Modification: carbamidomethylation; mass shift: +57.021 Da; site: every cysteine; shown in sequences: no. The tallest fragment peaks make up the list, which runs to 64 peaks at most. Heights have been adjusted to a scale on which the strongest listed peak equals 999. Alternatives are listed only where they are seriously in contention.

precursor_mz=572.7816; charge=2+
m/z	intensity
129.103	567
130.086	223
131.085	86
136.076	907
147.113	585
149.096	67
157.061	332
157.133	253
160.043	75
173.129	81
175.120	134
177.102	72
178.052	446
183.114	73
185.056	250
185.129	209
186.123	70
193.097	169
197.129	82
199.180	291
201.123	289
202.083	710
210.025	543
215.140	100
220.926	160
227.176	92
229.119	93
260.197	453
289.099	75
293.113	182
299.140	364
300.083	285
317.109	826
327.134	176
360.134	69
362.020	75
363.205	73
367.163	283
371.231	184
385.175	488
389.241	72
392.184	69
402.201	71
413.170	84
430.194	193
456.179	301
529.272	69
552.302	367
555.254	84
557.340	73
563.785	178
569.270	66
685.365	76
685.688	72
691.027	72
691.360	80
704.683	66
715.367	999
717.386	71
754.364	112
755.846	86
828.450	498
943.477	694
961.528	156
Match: SNDIYYEIK
Confidence in the match: confident
PTMs: none
Calculated monoisotopic mass: 1143.5448 Da
Matched intensity: 63%
Bond coverage: 7 of 8
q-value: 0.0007
From protein: FNIP repeat-containing protein (DDB_G0283195, Q1ZXF9)
Position in protein: 348-356
Taxon: Dictyostelium discoideum
Observed mass: 1143.549 Da
Order taken from the database: S1-N2
Marked peaks:
y1+: 147.113
y2+: 260.197
y3+: 389.241
y4+: 552.302
y5+: 715.367
y6+: 828.450
y7+: 943.477
b2+: 202.083
b3+: 317.109
b4+: 430.194
y1-H2O+: 129.103
y1-NH3+: 130.086
y3-H2O+: 371.231
b2-NH3+: 185.056
b3-NH3+: 300.083
b4-NH3+: 413.170
a4+: 402.201
internal-DI-CO: 201.123
internal-DI: 229.119
internal-YE: 293.113
internal-YY-CO: 299.140
internal-YY: 327.134
internal-DIY: 392.184
internal-YYE: 456.179
immonium Y: 136.076

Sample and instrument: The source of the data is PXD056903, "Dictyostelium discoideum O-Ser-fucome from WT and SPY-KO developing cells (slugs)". Source organism: Dictyostelium discoideum. The sample: strain: AX3; genotype: wild type; treatment: immunoprecipitation with anti-O-Ser-fucose antibody; extract: anti-FOS immunoprecipitate. Proteins were cut into peptides with trypsin. Mass spectrometer: Q Exactive Plus. Fragmentation method: HCD.